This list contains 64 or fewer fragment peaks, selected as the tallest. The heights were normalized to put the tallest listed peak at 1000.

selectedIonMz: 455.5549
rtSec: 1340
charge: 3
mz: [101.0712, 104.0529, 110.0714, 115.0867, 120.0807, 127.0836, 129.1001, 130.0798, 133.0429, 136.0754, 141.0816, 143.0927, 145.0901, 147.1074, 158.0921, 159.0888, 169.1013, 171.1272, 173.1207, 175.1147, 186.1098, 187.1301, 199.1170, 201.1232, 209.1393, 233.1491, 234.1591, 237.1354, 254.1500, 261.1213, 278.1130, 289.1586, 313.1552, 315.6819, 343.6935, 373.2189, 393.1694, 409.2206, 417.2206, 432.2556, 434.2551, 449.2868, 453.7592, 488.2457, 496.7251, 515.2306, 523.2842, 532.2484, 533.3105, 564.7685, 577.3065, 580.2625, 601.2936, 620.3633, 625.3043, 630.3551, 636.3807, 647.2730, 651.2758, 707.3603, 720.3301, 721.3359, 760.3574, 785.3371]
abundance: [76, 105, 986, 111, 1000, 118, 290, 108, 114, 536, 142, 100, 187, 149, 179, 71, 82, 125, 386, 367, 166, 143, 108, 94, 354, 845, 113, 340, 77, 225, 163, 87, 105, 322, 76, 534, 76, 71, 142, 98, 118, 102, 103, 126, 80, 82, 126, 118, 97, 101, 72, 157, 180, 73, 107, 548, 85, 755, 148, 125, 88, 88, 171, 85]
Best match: HVVLMC(cam)HDPTR
ID confidence: 99%
Lower-ranked matches: n/a
Modified residues: carbamidomethylation on C6
Formula: C57H93N19O16S2
Theoretical neutral mass: 1363.6489 Da
Precursor mass error: -4.4 ppm
Share of listed intensity explained: 27%
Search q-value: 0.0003
Observed mass: 1363.643 Da
Residues whose order the peaks leave open: H1-V2, P9-R11
Identified fragments: 104.0529: imm. M | 110.0714: imm. H | 133.0429: imm. C(cam) | 158.0921: y1-NH3 | 209.1393: a2 | 237.1354: b2 | 313.1552: y5++ | 373.2189: y3 | 393.1694: y6++ | 449.2868: b4 | 488.2457: y4 | 496.7251: b8++ | 515.2306: y8++ | 564.7685: y9++ | 625.3043: y5 | 785.3371: y6

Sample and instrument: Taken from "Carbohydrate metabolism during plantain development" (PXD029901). Material from Musa AAB Group was analysed. The sample: material: fruit pulp; extract: phenol extraction, ammonium acetate precipitation, tryptic digest. Digested with trypsin. Mass spectrometer: Q Exactive.